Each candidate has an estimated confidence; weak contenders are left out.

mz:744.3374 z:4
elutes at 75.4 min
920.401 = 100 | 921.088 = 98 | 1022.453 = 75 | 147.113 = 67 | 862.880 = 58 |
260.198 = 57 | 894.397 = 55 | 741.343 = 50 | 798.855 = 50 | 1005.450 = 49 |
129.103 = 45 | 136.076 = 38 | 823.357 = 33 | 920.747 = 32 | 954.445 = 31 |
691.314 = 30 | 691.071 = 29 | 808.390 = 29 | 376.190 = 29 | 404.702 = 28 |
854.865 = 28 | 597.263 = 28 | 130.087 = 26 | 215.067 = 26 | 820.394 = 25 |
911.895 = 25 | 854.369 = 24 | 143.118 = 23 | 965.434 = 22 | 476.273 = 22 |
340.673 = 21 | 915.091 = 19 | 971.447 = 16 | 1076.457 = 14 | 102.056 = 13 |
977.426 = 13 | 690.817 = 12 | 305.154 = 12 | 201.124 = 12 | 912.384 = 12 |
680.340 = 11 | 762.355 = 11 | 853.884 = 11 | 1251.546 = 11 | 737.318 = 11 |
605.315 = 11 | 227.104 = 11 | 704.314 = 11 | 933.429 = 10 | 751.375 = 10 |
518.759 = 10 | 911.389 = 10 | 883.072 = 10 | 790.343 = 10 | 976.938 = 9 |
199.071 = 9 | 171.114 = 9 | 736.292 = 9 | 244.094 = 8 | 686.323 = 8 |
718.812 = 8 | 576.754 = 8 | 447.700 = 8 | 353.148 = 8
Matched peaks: y1 at 147.113; y2 at 260.198; y4 at 476.273; y5 at 605.315; y7 at 820.394; y13^2+ at 741.343; y14^2+ at 798.855; y15^2+ at 862.880; y16^2+ at 920.401; y18^2+ at 1005.450; y25^3+ at 920.747; y25^4+ at 690.817; b2 at 215.067; b5 at 597.263; b7 at 823.357; b8 at 894.397; b8^2+ at 447.700; b9 at 965.434; b10 at 1022.453; b17^2+ at 933.429; b18^2+ at 976.938; y1-H2O at 129.103; y1-NH3 at 130.087; y14-NH3^2+ at 790.343; y15-H2O^2+ at 853.884; y15-NH3^2+ at 854.369; y16-H2O^2+ at 911.389; y16-NH3^2+ at 911.895; GL-CO internal at 143.118; GL internal at 171.114; PE internal at 227.104; DQ internal at 244.094; PERPEA internal at 680.340; imm(E) at 102.056; y25^4+ isotope at 691.071; y15-NH3^2+ isotope at 854.865; y25^3+ isotope at 921.088
Plausible peptides: {"(+42.01)-GDPERPEAAGLDQDERSSSDTNESEIK": "very high, 99%"}
Modifications: acetylation on the N-terminus
Chemical formula: C118H188N36O54
Precursor error: +4.5 ppm
Measured neutral mass: 2973.320 Da
Order taken from the database: G1-D2, P3-R5, P6-E7, E15-S17, S19-D20, T21-N22, S24-E25

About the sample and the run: The analysed material came from Homo sapiens. Sample details: method: Q Exactive, LC-MS/MS. The digestion used trypsin. For these spectra the fragmentation method was HCD.